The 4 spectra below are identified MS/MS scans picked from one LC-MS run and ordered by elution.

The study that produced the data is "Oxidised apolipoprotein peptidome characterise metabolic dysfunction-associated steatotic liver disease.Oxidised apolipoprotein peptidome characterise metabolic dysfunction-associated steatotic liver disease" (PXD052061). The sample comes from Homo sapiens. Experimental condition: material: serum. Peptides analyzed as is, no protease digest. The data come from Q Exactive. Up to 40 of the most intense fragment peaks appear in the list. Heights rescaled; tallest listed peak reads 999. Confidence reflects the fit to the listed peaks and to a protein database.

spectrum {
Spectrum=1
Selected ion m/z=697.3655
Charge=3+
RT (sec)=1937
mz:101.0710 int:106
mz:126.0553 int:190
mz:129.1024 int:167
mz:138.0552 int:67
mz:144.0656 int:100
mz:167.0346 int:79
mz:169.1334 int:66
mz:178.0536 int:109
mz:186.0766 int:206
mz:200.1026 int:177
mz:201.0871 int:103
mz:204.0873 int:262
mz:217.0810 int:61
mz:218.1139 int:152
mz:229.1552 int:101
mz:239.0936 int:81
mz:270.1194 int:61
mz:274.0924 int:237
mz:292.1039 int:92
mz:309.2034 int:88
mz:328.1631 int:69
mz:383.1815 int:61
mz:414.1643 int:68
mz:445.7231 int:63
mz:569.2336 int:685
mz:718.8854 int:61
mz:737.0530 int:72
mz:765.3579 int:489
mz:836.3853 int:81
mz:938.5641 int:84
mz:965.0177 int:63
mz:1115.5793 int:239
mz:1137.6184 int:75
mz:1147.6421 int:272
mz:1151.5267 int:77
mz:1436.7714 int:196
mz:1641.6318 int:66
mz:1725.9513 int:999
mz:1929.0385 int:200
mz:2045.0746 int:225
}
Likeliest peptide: LVEKVQAAVGTSAAPVPSDNH (confidence 0.90)
Monoisotopic mass: 2089.0804 Da | Mass error: -2.7 ppm | Explained intensity: 25% | Cleavages seen: 5 of 20 | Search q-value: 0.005 | Species: Homo sapiens | Order taken from the database: L1-V9, G10-A13, P15-V16, P17-D19, N20-H21
Assigned peaks: y(2) (270.1194), y(5) (569.2336), y(7) (765.3579), y(7) 2+ (383.1815), y(8) (836.3853), b(9) (938.5641), int. PSDN (414.1643), immonium Q (101.0710)

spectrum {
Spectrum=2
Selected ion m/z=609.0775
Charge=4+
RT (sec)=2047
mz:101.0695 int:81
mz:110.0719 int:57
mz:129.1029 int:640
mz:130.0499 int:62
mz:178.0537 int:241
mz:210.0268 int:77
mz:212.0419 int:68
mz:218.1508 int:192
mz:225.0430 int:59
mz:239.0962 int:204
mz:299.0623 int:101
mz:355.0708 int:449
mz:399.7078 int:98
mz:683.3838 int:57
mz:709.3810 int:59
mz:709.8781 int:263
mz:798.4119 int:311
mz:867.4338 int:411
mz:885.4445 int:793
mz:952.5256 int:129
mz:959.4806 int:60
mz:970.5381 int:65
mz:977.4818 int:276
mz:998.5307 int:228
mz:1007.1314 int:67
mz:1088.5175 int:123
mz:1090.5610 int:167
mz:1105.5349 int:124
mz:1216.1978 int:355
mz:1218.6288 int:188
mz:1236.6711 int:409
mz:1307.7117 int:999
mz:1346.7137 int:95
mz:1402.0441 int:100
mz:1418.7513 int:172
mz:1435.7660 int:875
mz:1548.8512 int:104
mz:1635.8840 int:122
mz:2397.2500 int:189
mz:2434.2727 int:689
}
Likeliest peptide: VLRENADSLQASLRPHADELKA (confidence 0.90)
Monoisotopic mass: 2432.2772 Da | Mass error: +1.5 ppm | Explained intensity: 54% | Cleavages seen: 7 of 21 | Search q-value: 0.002 | Species: Homo sapiens | Order taken from the database: V1-A6, S12-L20, K21-A22
Assigned peaks: y(2) (218.1508), y(11) (1236.6711), y(12) (1307.7117), y(13) (1435.7660), y(14) (1548.8512), y(15) (1635.8840), b(6) (683.3838), b(7) (798.4119), b(7) 2+ (399.7078), b(8) (885.4445), b(9) (998.5307), y(13)-NH3 (1418.7513), y(13)-H2O 2+ (709.3810), y(13)-NH3 2+ (709.8781), b(8)-H2O (867.4338), a(9) (970.5381), immonium Q (101.0695), immonium H (110.0719)

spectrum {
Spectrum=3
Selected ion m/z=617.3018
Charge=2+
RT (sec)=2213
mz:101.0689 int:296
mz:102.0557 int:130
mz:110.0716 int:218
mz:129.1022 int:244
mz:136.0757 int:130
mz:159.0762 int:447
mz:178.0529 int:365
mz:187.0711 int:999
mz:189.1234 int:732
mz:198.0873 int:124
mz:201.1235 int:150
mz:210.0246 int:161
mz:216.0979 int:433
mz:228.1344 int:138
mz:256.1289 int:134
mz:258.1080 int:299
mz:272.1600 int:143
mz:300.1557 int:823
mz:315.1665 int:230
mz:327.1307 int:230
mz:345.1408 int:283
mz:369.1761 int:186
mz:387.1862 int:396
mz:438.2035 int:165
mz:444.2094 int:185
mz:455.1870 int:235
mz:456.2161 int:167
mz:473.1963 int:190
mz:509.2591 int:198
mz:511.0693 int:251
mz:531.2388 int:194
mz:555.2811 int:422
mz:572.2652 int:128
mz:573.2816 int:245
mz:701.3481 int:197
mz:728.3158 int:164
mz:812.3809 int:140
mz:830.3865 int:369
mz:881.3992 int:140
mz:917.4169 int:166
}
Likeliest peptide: DALSSVQESQVA (confidence 0.99)
Monoisotopic mass: 1232.5885 Da | Mass error: +0.5 ppm | Explained intensity: 71% | Cleavages seen: 8 of 11 | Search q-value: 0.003 | Species: Homo sapiens | Order taken from the database: D1-A2, S5-V6, V11-A12
Assigned peaks: y(2) (189.1234), b(2) (187.0711), b(3) (300.1557), b(4) (387.1862), b(6) (573.2816), b(7) (701.3481), b(8) (830.3865), b(9) (917.4169), b(4)-H2O (369.1761), b(6)-H2O (555.2811), b(8)-H2O (812.3809), a(2) (159.0762), a(3) (272.1600), int. SQ-H2O (198.0873), int. LS (201.1235), int. SQ (216.0979), int. VQ (228.1344), int. QE (258.1080), int. SVQ (315.1665), int. QES-H2O (327.1307), int. QES (345.1408), int. SVQE (444.2094), int. QESQ (473.1963), immonium E (102.0557)

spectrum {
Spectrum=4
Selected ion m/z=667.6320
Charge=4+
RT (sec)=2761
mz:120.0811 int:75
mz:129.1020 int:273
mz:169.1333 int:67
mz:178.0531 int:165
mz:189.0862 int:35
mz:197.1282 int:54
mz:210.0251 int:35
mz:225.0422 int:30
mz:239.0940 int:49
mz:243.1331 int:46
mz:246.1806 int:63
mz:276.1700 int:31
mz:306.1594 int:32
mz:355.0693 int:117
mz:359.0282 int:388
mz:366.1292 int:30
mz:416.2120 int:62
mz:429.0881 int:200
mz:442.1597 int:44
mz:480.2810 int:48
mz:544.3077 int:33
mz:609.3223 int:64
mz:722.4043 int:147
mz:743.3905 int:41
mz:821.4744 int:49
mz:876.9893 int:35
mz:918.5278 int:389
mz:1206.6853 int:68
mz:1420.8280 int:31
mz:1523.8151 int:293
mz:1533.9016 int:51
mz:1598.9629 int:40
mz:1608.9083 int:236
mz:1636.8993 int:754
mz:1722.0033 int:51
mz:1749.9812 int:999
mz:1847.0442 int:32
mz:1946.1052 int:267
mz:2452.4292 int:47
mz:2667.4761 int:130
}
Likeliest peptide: SEKAKPALEDLRQGLLPVLESFKV (confidence 0.99)
Monoisotopic mass: 2666.5007 Da | Mass error: -0.7 ppm | Explained intensity: 66% | Cleavages seen: 12 of 23 | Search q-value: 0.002 | Species: Homo sapiens | Order taken from the database: S1-A4, P6-D10, L11-G14, K23-V24
Assigned peaks: y(2) (246.1806), y(3) 2+ (197.1282), y(4) (480.2810), y(5) (609.3223), y(6) (722.4043), y(7) (821.4744), y(8) (918.5278), y(14) (1598.9629), b(4) (416.2120), b(5) (544.3077), b(14) (1523.8151), b(15) (1636.8993), b(16) (1749.9812), b(17) (1847.0442), b(18) (1946.1052), a(2) (189.0862), a(15) (1608.9083), int. LE (243.1331), int. FK (276.1700), immonium F (120.0811)